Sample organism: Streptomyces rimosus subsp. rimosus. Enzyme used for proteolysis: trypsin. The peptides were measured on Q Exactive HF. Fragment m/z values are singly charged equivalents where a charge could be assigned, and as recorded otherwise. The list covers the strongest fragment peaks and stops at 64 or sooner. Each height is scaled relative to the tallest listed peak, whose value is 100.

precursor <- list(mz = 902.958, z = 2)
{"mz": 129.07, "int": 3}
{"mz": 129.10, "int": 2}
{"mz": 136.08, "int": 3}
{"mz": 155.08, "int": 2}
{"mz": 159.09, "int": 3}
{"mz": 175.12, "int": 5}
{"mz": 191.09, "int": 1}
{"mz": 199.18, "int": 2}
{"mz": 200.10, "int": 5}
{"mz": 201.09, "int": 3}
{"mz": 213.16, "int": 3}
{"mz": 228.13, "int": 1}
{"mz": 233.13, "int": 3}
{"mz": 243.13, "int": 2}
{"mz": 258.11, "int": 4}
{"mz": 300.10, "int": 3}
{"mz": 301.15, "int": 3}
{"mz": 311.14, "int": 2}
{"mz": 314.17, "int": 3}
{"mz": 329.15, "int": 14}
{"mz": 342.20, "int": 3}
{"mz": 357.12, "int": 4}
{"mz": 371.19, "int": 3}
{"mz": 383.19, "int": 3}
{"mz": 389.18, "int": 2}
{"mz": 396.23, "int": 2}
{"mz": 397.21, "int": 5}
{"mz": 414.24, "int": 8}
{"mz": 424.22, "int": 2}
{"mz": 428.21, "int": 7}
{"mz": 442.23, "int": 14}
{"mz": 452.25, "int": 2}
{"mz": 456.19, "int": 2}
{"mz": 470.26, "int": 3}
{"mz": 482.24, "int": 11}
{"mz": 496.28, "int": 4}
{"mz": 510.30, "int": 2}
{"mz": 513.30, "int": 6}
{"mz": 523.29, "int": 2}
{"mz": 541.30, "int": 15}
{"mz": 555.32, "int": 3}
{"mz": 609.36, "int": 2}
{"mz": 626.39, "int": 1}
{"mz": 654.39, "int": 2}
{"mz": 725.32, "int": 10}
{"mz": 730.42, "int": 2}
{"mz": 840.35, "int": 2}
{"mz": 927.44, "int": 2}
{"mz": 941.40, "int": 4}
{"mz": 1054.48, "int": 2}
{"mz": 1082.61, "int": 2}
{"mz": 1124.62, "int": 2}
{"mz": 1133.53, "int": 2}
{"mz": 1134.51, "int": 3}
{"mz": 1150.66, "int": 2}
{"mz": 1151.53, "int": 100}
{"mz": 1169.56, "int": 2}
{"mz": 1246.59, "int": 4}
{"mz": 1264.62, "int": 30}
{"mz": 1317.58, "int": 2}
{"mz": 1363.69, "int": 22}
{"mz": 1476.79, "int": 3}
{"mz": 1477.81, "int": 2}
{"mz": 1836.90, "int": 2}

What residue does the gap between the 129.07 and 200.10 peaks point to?
A gap of 71.03 fits alanine (A), residue mass 71.04.

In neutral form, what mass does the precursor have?
1803.901 Da, obtained as 2 × (m/z − 1.00728).

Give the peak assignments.
175.12 -> y1, 482.24 -> y4, 725.32 -> y6, 840.35 -> y7, 941.40 -> y8, 1054.48 -> y9, 1151.53 -> y10, 1264.62 -> y11, 1363.69 -> y12, 129.07 -> b2, 200.10 -> b3, 329.15 -> b4, 442.23 -> b5, 541.30 -> b6, 654.39 -> b7, 1133.53 -> y10-18, 1134.51 -> y10-17, 311.14 -> b4-18, 424.22 -> b5-18, 523.29 -> b6-18, 301.15 -> a4, 414.24 -> a5, 513.30 -> a6, 626.39 -> a7, 201.09 -> int(AE), 213.16 -> int(IV), 243.13 -> int(EI), 258.11 -> int(GAE), 314.17 -> int(AEI), 342.20 -> int(EIV), 371.19 -> int(GAEI), 136.08 -> imm(Y)

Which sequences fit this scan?
AGAEIVLPLTDQDYGSR (near certain, 99%)